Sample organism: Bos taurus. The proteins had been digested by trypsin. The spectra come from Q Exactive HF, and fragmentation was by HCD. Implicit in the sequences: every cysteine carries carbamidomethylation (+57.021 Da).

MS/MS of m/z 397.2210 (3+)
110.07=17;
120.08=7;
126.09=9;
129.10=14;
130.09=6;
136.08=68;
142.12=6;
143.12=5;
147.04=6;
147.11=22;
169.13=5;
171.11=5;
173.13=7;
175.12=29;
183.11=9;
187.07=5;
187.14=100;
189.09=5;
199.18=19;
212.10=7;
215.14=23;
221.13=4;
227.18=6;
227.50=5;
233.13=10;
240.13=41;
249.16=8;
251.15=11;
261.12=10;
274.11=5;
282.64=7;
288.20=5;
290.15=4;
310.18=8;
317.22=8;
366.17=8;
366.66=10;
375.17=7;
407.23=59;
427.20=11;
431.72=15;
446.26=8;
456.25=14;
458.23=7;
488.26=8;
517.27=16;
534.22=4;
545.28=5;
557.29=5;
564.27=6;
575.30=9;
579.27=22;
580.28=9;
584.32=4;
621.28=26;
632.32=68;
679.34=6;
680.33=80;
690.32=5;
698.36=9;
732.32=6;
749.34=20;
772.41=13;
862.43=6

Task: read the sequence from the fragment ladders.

Converting the precursor at m/z 397.2210 (3+) to neutral mass gives 1188.641 Da.

Series: y; read from: C-terminus; start: water plus a proton (19.018):
y1 175.12: +156.10 = R
y2 290.15: +115.03 = D
y3 427.20: +137.05 = H
y4 564.27: +137.07 = H
y5 621.28: +57.01 = G
y6 749.34: +128.06 = Q
y7 862.43: +113.09 = L/I
From the final y ion to the whole peptide (MH+): 327.22 = unidentified residues

Reading, N- to C-terminus: [gap 327.22]LQGHHDR (unresolved stretches are given as masses). L stands for leucine or isoleucine, which have the same mass.

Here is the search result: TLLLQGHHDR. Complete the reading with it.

The gap of 327.22 is TLL, calculated 327.216.
Its calculated mass is 1188.636 Da, and the precursor gives 1188.641.

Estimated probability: 0.99
Labelled peaks: 175.12 y1 | 290.15 y2 | 427.20 y3 | 564.27 y4 | 282.64 y4^2+ | 621.28 y5 | 749.34 y6 | 375.17 y6^2+ | 862.43 y7 | 431.72 y7^2+ | 488.26 y8^2+ | 215.14 b2 | 732.32 y6-NH3 | 366.17 y6-H2O^2+ | 366.66 y6-NH3^2+ | 187.14 a2 | 110.07 immonium H
Looks chimeric with: YGEEGLK, 2+, precursor 398.20. Ions: 147.11 y1 | 317.22 y3 | 446.26 y4 | 575.30 y5 | 632.32 y6